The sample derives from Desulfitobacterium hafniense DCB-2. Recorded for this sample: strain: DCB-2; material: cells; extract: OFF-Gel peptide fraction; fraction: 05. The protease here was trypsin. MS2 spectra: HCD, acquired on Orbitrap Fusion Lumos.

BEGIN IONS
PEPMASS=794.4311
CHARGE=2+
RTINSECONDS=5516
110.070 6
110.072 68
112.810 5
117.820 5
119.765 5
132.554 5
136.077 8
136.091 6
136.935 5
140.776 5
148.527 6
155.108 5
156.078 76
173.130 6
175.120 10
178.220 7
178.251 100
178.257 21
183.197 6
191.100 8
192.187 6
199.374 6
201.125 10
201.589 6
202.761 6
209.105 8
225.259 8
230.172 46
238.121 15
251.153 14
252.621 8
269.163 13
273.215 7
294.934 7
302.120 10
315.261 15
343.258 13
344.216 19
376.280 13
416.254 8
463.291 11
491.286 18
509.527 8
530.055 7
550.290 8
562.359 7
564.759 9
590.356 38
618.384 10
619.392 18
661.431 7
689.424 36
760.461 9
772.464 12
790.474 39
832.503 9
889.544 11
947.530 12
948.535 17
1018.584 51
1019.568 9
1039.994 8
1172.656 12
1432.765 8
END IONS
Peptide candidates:
- (+229.16)-NFVVTVEPGM(+15.99)LH, 70%
- (+229.16)-NFVVTVEP(+15.99)GMLH, 25%
Same sequence; the site is what is uncertain.
Source protein: FAD linked oxidase domain protein (Dhaf_4383, B8FVI6) | Position in protein: 93-104 | Organism: Desulfitobacterium hafniense | Neutral mass: 1586.848 Da
Fragment annotation for the first candidate:
* 156.078 = y1
* 110.072 = H immonium
* 1018.584 = b7
* 230.172 = cleaved tag
* 790.474 = b5
* 590.356 = b3
* 689.424 = b4
* 344.216 = b1
* 491.286 = b2
* 251.153 = y2-18
* 269.163 = y2
* 772.464 = b5-18
* 1172.656 = b9
* 463.291 = a2
* 889.544 = b6
* 302.120 = int. PGM(+15.99)
* 201.125 = int. VT
* 562.359 = a3
* 661.431 = a4
* 173.130 = int. VT-28